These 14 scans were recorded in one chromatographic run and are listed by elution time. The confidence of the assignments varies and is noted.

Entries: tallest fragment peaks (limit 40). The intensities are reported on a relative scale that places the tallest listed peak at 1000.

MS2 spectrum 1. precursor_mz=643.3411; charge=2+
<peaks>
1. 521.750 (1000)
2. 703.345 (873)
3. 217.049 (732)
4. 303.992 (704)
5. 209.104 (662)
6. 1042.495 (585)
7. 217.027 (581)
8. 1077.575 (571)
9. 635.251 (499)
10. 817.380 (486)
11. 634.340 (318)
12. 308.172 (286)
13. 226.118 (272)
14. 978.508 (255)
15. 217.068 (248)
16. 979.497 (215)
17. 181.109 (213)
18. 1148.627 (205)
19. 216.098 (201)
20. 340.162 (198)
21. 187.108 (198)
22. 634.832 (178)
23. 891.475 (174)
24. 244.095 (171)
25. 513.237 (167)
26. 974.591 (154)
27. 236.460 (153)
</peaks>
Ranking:
  HAHELM[+15.9949]LKYK	60%
Matched peaks: 181.109 a2; 209.104 b2; 634.340 parent-H2O²⁺; 634.832 parent-NH3²⁺; 1077.575 y8; 1148.627 y9

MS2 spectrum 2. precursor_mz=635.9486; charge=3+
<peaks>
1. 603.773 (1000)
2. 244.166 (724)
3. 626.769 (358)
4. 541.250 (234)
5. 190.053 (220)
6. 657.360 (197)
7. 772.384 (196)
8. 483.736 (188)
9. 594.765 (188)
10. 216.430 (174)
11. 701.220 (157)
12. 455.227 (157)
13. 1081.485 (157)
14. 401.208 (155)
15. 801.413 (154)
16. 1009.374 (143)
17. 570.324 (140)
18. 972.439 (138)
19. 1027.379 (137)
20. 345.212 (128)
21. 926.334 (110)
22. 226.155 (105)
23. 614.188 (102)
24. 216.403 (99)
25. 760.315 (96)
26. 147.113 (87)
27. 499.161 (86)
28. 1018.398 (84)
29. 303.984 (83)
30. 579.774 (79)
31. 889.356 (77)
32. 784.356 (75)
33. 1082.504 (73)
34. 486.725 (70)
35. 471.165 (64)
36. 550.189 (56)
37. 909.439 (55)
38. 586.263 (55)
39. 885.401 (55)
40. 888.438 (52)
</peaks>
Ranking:
  RTEEEDEESPDAQTAAK	90%
Precursor mass error: +0.2 ppm
Backbone bonds with an ion: 5 of 16
Protein: Regulator of G-protein signaling 10 (RGS10, Q2KHW7)
Taxon: Bos taurus
Matched peaks: 147.113 y1; 401.208 y8²⁺; 760.315 b6; 801.413 y8; 888.438 y9; 889.356 b7; 1018.398 b8

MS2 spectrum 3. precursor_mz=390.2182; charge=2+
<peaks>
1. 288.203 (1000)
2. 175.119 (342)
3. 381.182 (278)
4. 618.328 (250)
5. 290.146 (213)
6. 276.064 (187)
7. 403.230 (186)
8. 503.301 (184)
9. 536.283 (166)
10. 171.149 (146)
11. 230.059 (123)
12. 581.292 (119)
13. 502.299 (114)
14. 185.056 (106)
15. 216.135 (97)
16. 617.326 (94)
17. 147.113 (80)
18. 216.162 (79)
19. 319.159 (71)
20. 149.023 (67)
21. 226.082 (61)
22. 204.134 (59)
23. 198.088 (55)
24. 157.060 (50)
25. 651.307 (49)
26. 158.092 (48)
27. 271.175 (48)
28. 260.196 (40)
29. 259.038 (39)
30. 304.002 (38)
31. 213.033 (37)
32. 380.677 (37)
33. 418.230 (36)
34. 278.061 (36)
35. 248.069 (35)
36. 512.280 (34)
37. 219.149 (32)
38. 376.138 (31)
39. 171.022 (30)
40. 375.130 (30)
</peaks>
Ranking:
  VVYVDGK	90%
Precursor mass error: -0.8 ppm
Backbone bonds with an ion: 5 of 6
Protein: Fas apoptotic inhibitory molecule 1 (FAIM, Q0IIF6)
Taxon: Bos taurus
Matched peaks: 147.113 y1; 171.149 a2; 204.134 y2; 319.159 y3; 418.230 y4; 581.292 y5

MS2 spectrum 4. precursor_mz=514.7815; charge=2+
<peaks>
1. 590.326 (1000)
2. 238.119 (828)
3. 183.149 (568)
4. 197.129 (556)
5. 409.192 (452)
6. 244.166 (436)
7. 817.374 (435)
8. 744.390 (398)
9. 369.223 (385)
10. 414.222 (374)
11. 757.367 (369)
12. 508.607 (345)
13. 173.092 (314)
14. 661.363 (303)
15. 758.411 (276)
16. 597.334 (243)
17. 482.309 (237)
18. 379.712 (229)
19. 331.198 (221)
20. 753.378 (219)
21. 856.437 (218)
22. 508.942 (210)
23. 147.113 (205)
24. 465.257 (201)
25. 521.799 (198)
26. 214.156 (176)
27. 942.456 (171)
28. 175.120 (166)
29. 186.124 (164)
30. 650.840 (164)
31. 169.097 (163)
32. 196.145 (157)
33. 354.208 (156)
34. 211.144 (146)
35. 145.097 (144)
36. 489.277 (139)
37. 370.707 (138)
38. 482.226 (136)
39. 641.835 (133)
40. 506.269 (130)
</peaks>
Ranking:
  C[+57.0215]STILLHGK	60%
Matched peaks: 147.113 y1; 186.124 y2-H2O; 506.269 parent-NH3²⁺
Another precursor seems to contribute: TAVC[+57.0215]DIPPR, charge 2, m/z 514.76; its peaks: 173.092 b2; 175.120 y1; 369.223 y3; 482.309 y4; 597.334 y5; 757.367 y6; 856.437 y7

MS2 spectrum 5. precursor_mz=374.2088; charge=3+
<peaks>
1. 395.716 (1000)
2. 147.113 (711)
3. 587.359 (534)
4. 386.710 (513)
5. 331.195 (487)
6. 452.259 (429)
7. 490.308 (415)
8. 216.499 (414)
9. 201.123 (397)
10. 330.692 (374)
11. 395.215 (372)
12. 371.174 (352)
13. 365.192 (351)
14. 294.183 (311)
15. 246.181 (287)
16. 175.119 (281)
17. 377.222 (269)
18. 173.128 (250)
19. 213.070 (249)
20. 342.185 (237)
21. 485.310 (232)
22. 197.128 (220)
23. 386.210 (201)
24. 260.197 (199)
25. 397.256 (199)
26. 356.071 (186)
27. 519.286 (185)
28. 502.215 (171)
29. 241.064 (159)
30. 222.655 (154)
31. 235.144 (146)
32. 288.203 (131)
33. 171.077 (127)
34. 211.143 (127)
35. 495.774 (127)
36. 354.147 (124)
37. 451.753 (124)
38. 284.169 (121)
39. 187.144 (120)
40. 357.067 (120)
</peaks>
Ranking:
  NPEIQAALHK	90%
Precursor mass error: +0.8 ppm
Backbone bonds with an ion: 3 of 9
Protein: Cytochrome P450 family 27 subfamily A member 1 (CYP27A1, F6QQE8)
Taxon: Bos taurus
Matched peaks: 147.113 y1; 284.169 y2; 397.256 y3

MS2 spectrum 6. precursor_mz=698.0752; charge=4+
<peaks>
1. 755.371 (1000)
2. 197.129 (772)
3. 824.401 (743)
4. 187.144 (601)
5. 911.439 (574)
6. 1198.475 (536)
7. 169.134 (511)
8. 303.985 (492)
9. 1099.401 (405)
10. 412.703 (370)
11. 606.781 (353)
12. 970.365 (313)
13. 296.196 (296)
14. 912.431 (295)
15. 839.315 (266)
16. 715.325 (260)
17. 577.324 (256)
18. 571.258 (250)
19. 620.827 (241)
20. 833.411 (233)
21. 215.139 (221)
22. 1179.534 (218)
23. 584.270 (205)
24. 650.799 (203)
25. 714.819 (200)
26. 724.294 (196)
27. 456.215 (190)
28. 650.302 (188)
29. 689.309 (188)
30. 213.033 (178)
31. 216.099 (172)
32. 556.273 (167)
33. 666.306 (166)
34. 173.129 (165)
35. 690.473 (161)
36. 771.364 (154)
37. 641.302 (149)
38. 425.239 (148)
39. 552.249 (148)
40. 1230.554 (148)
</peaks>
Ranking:
  TITSAHSSSTSTSIESDSVSPGVSDHGR	90%
Precursor mass error: -1.1 ppm
Backbone bonds with an ion: 8 of 27
Protein: ARFGEF family member 3 (ARFGEF3, E1BPS4)
Taxon: Bos taurus
Matched peaks: 187.144 a2; 197.129 b2-H2O; 215.139 b2; 412.703 y8²⁺; 456.215 y9²⁺; 571.258 y5; 606.781 y12²⁺; 641.302 y13-H2O²⁺; 650.302 y13²⁺; 650.799 y13²⁺ isotope; 714.819 y14²⁺; 715.325 y14²⁺ isotope; 771.364 y15²⁺; 824.401 y8; 911.439 y9; 1230.554 b13-H2O

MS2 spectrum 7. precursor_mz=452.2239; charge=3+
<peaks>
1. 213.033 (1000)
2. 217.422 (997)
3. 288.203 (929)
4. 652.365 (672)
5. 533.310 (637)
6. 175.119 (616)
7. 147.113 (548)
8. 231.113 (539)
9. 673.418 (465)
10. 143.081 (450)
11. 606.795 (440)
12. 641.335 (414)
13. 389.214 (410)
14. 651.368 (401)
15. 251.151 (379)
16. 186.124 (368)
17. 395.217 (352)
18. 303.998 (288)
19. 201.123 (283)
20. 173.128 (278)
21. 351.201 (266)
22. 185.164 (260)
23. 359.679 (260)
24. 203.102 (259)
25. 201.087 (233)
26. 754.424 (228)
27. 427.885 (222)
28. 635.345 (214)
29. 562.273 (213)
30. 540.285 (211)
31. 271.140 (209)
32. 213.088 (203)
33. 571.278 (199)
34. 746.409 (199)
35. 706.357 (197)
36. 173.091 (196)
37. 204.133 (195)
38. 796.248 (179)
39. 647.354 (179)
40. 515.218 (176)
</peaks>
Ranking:
  AAAEEEITHDIR	99%
Precursor mass error: -1.9 ppm
Backbone bonds with an ion: 7 of 11
Protein: Amyloid beta precursor like protein 2 (APLP2, F1N226)
Taxon: Bos taurus
Matched peaks: 143.081 b2; 175.119 y1; 186.124 a3; 288.203 y2; 540.285 y4; 562.273 y9-H2O²⁺; 571.278 y9²⁺; 606.795 y10²⁺; 641.335 y5; 754.424 y6

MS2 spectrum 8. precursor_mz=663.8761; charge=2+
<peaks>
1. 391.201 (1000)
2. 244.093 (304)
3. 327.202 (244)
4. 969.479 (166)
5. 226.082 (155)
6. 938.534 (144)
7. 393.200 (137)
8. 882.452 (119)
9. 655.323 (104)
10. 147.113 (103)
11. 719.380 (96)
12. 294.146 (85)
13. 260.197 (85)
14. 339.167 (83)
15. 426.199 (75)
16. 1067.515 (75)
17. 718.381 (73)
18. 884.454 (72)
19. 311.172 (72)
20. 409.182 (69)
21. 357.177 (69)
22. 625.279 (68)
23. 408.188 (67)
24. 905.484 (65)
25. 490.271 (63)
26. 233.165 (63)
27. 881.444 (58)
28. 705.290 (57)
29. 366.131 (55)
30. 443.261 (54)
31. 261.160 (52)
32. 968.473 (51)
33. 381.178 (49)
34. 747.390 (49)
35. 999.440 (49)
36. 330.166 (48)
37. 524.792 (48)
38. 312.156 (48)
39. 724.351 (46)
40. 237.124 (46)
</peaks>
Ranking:
  IFQPVVEAPGAAK	90%
Precursor mass error: +2.5 ppm
Backbone bonds with an ion: 4 of 12
Protein: Death-inducer obliterator 1 (DIDO1, E1BCR2)
Taxon: Bos taurus
Matched peaks: 147.113 y1; 233.165 a2; 261.160 b2; 443.261 y5; 524.792 y11-H2O²⁺; 938.534 y10
Another precursor seems to contribute: ENLSYDLVPM[+15.9949]K, charge 2, m/z 662.83; its peaks: 244.093 b2; 294.146 y2; 357.177 b3; 391.201 y3; 490.271 y4; 718.381 y6; 881.444 y7; 968.473 y8

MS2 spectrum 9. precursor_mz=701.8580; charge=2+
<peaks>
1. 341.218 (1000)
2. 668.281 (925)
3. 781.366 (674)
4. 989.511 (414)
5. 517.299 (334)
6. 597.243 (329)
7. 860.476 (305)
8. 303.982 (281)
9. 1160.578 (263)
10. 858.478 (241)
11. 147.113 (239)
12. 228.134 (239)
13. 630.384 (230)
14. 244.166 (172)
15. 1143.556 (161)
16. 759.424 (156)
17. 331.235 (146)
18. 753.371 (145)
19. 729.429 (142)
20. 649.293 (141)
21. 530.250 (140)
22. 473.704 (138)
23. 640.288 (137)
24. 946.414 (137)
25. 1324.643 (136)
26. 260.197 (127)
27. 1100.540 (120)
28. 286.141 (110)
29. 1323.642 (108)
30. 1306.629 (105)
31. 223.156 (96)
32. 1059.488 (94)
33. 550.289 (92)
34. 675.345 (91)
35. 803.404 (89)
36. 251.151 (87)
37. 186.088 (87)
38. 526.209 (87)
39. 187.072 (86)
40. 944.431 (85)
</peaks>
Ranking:
  ADVQMEFIQPPK	99%
Precursor mass error: +3.7 ppm
Backbone bonds with an ion: 8 of 11
Protein: Microtubule-associated protein (MAP2, F1MEW3)
Taxon: Bos taurus
Matched peaks: 147.113 y1; 187.072 b2; 244.166 y2; 286.141 b3; 341.218 y3; 550.289 y9-H2O²⁺; 729.429 y6; 858.478 y7; 989.511 y8; 1100.540 y9-NH3
Another precursor seems to contribute: HIDC[+57.0215]AAIYGNETEIGEALK, charge 3, m/z 702.01; its peaks: 251.151 b2; 260.197 y2; 331.235 y3; 517.299 y5; 526.209 b4; 597.243 b5; 630.384 y6; 668.281 b6; 759.424 y7; 781.366 b7; 860.476 y8; 944.431 b8; 1160.578 y11; 1323.642 y12

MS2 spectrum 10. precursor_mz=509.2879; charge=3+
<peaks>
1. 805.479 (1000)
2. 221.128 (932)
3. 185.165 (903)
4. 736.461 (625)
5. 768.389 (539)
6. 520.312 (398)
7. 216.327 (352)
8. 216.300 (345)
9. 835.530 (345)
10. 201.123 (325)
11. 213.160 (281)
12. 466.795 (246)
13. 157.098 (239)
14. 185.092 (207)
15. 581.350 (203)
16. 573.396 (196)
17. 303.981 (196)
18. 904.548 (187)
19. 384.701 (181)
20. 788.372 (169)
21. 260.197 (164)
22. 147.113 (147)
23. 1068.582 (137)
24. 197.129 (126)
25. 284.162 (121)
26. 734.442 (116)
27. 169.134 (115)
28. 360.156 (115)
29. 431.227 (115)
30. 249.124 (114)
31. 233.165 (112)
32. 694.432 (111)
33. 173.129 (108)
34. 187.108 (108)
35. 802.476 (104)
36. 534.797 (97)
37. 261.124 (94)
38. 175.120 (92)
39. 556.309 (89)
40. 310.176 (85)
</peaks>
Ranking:
  LGSSLGGPYLGVHLR	90%
Precursor mass error: +0.4 ppm
Backbone bonds with an ion: 4 of 14
Matched peaks: 175.120 y1; 534.797 y10²⁺; 581.350 y5; 694.432 y6; 1068.582 y10
Another precursor seems to contribute: IVATLPYIK, charge 2, m/z 509.32; its peaks: 147.113 y1; 213.160 b2; 260.197 y2; 520.312 y4; 734.442 y6; 805.479 y7; 904.548 y8

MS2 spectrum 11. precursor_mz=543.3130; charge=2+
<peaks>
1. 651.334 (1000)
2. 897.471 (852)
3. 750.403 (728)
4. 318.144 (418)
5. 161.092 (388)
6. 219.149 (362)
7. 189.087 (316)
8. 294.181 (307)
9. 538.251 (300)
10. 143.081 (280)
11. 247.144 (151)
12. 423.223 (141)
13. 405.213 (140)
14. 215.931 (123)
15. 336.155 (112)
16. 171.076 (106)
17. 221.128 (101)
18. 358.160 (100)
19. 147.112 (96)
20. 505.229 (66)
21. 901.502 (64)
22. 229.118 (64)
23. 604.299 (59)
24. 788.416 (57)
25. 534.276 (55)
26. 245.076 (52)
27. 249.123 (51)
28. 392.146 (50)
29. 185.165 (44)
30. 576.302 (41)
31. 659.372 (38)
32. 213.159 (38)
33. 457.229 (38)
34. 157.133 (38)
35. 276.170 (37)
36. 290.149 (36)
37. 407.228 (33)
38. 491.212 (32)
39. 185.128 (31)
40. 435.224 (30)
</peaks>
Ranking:
  ALLEEELLR	90%
Precursor mass error: -1.3 ppm
Backbone bonds with an ion: 3 of 8
Protein: Synemin (SYNM, E1BIS6)
Taxon: Bos taurus
Matched peaks: 157.133 a2; 185.128 b2; 659.372 y5; 788.416 y6; 901.502 y7
Another precursor seems to contribute: STFVLDEFK, charge 2, m/z 543.28; its peaks: 147.112 y1; 189.087 b2; 294.181 y2; 336.155 b3; 423.223 y3; 435.224 b4; 538.251 y4; 651.334 y5; 750.403 y6; 897.471 y7

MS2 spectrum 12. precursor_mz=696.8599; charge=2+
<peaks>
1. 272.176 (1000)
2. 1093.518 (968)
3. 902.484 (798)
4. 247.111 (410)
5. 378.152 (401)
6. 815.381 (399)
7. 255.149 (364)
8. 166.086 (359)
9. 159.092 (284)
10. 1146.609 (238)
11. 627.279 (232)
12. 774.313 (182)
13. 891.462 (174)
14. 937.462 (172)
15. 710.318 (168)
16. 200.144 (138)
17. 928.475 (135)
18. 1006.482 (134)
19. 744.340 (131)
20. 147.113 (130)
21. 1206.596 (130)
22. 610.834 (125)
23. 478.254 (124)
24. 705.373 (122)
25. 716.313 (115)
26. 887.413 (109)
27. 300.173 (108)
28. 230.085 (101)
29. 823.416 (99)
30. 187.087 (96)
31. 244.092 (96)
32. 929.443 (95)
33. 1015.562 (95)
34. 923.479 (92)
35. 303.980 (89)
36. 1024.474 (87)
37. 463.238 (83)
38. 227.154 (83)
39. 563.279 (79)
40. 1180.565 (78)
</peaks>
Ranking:
  VM[+15.9949]MLPLSTIEDK	90%
Precursor mass error: +0.9 ppm
Backbone bonds with an ion: 4 of 11
Protein: Artiodactyl-specific sub-telomeric protein (LOC508098, B3VNC2)
Taxon: Bos taurus
Matched peaks: 147.113 y1; 247.111 b2; 378.152 b3; 902.484 y8; 1015.562 y9; 1146.609 y10
Another precursor seems to contribute: WISDWNLTTEK, charge 2, m/z 696.84; its peaks: 300.173 b2; 478.254 y4; 705.373 y6; 891.462 y7; 1006.482 y8; 1093.518 y9; 1206.596 y10

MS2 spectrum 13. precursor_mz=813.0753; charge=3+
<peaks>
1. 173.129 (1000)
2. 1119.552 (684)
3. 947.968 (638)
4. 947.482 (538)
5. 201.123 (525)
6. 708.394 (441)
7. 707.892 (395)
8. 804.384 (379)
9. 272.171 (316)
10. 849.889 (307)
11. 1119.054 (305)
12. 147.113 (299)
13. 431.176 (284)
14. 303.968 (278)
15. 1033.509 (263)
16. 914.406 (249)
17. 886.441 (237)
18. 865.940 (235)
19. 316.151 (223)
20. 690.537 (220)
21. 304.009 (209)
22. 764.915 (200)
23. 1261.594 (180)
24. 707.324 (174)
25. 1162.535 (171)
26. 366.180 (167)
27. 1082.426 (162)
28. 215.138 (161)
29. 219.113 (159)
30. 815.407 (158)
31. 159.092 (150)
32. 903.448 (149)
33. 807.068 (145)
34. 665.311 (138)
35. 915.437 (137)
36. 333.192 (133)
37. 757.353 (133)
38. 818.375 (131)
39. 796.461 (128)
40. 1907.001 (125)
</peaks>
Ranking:
  TVDDIYSDNPPHQPVAIELWK	90%
Precursor mass error: +3.3 ppm
Backbone bonds with an ion: 9 of 20
Protein: NADH dehydrogenase (ubiquinone) complex I, assembly factor 6 (NDUFAF6, A7YVD7)
Taxon: Bos taurus
Matched peaks: 147.113 y1; 159.092 Imm-W; 173.129 a2; 201.123 b2; 316.151 b3; 333.192 y2; 431.176 b4; 707.324 b6; 707.892 y12²⁺; 708.394 y12²⁺ isotope; 764.915 y13²⁺; 807.068 parent-H2O³⁺; 865.940 y15²⁺; 947.482 y16²⁺; 1119.054 y19²⁺; 1119.552 y19²⁺ isotope

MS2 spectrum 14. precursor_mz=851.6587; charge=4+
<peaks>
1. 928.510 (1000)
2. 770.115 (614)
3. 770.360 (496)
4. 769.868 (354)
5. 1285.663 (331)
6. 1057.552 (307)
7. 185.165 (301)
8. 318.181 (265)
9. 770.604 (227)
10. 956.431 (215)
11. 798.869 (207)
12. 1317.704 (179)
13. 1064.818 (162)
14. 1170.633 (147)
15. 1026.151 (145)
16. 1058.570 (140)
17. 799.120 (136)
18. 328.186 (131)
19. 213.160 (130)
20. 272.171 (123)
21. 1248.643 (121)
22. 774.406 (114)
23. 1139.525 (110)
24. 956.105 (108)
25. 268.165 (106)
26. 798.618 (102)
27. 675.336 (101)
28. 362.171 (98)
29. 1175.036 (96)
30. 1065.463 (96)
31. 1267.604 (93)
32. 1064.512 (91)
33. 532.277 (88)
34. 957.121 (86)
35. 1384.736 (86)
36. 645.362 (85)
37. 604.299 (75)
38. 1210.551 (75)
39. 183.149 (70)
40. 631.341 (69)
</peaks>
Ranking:
  LVDPLGEM[+15.9949]LAASWEEHATC[+57.0215]LANAEEQHLPR	90%
Precursor mass error: +2.5 ppm
Backbone bonds with an ion: 8 of 29
Protein: Phosphoacetylglucosamine mutase (PGM3, A0A3Q1LUV2)
Taxon: Bos taurus
Matched peaks: 185.165 a2; 213.160 b2; 268.165 internal PLG; 272.171 y2; 328.186 b3; 769.868 y13²⁺; 798.618 y28⁴⁺; 798.869 y28⁴⁺ isotope; 799.120 y28⁴⁺ 2nd isotope; 956.105 y25³⁺; 956.431 y25³⁺ isotope; 1026.151 y27³⁺; 1139.525 y19²⁺; 1175.036 y20²⁺; 1210.551 y21²⁺
Another precursor seems to contribute: AVFVDLEPTVIDEVR, charge 2, m/z 851.46; its peaks: 318.181 b3; 532.277 b5; 631.341 y5; 645.362 b6; 774.406 b7; 928.510 y8; 1057.552 y9; 1170.633 y10; 1285.663 y11; 1384.736 y12

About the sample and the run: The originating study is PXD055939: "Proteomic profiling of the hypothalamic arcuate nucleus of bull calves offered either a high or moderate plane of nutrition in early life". Source species: Bos taurus. Digestion was done with trypsin. Spectra were acquired by HCD fragmentation; the instrument was Q Exactive HF.